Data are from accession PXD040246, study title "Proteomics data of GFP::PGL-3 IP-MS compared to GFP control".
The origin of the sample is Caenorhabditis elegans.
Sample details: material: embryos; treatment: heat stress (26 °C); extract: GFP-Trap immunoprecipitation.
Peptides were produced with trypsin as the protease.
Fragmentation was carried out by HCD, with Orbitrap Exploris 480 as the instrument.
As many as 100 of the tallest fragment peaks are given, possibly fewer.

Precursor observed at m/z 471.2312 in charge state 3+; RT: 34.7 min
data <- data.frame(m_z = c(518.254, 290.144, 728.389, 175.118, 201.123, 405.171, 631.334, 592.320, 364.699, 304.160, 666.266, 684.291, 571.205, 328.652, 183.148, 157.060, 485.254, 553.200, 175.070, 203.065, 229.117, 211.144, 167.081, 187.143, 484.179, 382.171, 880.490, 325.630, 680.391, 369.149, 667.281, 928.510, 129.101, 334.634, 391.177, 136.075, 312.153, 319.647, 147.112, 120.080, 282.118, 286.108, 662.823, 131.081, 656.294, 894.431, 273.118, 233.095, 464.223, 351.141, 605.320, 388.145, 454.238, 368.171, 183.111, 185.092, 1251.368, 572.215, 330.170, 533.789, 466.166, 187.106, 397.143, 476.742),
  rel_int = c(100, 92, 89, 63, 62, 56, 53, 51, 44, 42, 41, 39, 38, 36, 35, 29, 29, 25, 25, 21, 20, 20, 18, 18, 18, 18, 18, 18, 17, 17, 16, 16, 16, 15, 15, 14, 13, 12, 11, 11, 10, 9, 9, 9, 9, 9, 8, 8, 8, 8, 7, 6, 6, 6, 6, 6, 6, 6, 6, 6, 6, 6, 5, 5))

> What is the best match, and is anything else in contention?
SDSGHSIPLLDDR 99%

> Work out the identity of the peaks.
175.07 -> a2, 175.12 -> y1, 183.11 -> int SI-H2O, 183.15 -> int IP-CO, 201.12 -> int SI, 203.07 -> b2, 211.14 -> int IP, 229.12 -> int LD, 273.12 -> y2-NH3, 282.12 -> int SGH, 286.11 -> b6(2+), 290.14 -> y2, 364.70 -> y6(2+), 369.15 -> int SGHS, 382.17 -> b8-H2O(2+), 388.15 -> y3-NH3, 391.18 -> b8(2+), 397.14 -> int DSGH, 405.17 -> y3, 466.17 -> b5-H2O, 484.18 -> b5, 518.25 -> y4, 553.20 -> b6-H2O, 571.21 -> b6, 631.33 -> y5, 656.29 -> a7, 662.82 -> y12(2+), 684.29 -> b7, 728.39 -> y6, 894.43 -> b9, 928.51 -> y8

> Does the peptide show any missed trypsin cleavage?
Zero missed sites.

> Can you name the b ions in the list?
b2, b5, b6, b7, b8 and b9.

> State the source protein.
Queuosine 5'-phosphate N-glycosylase/hydrolase (C11D2.4, O45069), residues 136 to 148.

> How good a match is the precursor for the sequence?
Error -1.5 ppm vs. calculated m/z 471.2319.